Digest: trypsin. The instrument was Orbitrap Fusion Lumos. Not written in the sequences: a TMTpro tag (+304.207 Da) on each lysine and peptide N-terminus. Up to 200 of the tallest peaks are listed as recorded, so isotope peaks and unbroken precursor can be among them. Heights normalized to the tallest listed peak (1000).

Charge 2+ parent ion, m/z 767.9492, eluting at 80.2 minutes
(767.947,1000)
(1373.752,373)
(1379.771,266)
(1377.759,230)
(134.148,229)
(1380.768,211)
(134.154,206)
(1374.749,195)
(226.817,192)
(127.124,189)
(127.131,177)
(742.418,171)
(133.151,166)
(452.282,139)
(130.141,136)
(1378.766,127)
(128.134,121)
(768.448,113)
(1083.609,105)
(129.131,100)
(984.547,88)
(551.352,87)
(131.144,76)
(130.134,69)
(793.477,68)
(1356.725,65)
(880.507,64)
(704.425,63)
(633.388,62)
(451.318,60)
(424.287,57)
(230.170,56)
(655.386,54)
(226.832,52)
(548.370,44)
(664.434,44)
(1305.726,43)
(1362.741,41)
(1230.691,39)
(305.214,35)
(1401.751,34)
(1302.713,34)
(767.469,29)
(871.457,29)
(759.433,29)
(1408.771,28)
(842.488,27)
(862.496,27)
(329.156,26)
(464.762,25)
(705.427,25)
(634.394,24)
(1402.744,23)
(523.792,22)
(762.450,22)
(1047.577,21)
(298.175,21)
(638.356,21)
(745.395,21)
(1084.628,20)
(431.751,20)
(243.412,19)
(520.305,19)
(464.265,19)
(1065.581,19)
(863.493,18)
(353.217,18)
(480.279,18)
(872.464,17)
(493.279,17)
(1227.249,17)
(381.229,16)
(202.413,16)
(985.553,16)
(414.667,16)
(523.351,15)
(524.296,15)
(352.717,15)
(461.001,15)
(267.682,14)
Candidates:
1. FVLESPLVNGR - confident
Modified residues: only the fixed ones
Chemical formula: C64[13C]7H116N16[15N]2O19
Error: -0.1 ppm
Matched intensity: 57%
Backbone bonds with an ion: 5 of 10
Precursor neutral mass: 1533.884 Da
Fragment matches:
127.124,reporter ion
127.131,reporter ion
128.134,reporter ion
129.131,reporter ion
130.134,reporter ion
130.141,reporter ion
131.144,reporter ion
133.151,reporter ion
134.148,reporter ion
134.154,reporter ion
298.175,int. SPL
305.214,tag ion
329.156,y3-17
424.287,a1
452.282,b1
523.351,a2
551.352,b2
638.356,y6-17
655.386,y6
664.434,b3
742.418,y7
759.433,precursor-17(2+)
767.947,precursor(2+)
768.448,precursor(2+) isotope
793.477,b4
862.496,b5-18
863.493,b5-18 isotope
871.457,y8
872.464,y8 isotope
880.507,b5
984.547,y9
985.553,y9 isotope
1083.609,y10